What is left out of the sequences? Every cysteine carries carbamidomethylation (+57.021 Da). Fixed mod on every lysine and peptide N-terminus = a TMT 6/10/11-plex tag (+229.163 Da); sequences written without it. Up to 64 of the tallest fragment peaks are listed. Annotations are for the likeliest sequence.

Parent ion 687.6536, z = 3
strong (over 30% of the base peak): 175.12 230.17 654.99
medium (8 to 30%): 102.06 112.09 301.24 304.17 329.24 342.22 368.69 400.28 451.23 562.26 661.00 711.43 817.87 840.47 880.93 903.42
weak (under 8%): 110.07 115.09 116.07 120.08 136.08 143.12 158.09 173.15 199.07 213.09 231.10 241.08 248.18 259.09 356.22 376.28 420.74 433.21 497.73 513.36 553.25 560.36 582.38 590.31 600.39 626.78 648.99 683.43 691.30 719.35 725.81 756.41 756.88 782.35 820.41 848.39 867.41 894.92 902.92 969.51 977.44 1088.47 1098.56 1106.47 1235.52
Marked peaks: [(175.12, "y1"), (451.23, "y3"), (304.17, "y4^2"), (368.69, "y5^2"), (433.21, "y6^2"), (497.73, "y7^2"), (562.26, "y8^2"), (626.78, "y9^2"), (691.30, "y10^2"), (329.24, "b1"), (400.28, "b2"), (513.36, "b3"), (158.09, "y1-NH3"), (590.31, "y4-NH3"), (719.35, "y5-NH3"), (848.39, "y6-NH3"), (977.44, "y7-NH3"), (1106.47, "y8-NH3"), (553.25, "y8-H2O^2"), (1235.52, "y9-NH3"), (725.81, "y11-H3PO4^2"), (782.35, "y12-H3PO4^2"), (817.87, "y13-H3PO4^2"), (582.38, "b4-H3PO4"), (711.43, "b5-H3PO4"), (840.47, "b6-H3PO4"), (969.51, "b7-H3PO4"), (1098.56, "b8-H3PO4"), (756.88, "b11-H3PO4^2"), (894.92, "b13-H3PO4^2"), (301.24, "a1"), (654.99, "parent-H3PO4^3"), (231.10, "internal EE-CO"), (241.08, "internal EE-H2O"), (259.09, "internal EE"), (102.06, "imm E"), (112.09, "imm R-NH3"), (120.08, "imm F"), (230.17, "intact tag")]
What it could be: {"VALS[Phospho]EEEEEERFER": 0.99}
Monoisotopic mass: 2059.9302 Da
Intensity explained: 75%
Cleavages seen: 12 of 13
From protein: Islet cell autoantigen 1-like protein (Ica1l, Q3TY65)
Residues: 291-304
Residues the ladder does not order: F12-E13

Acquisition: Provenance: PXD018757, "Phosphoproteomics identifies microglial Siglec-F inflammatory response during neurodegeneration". Taxon: Mus musculus. Experimental condition: method: TMT labelled, phosphopeptide enrichment, LC-MS/MS. enzyme=trypsin. Fragmentation was carried out by HCD.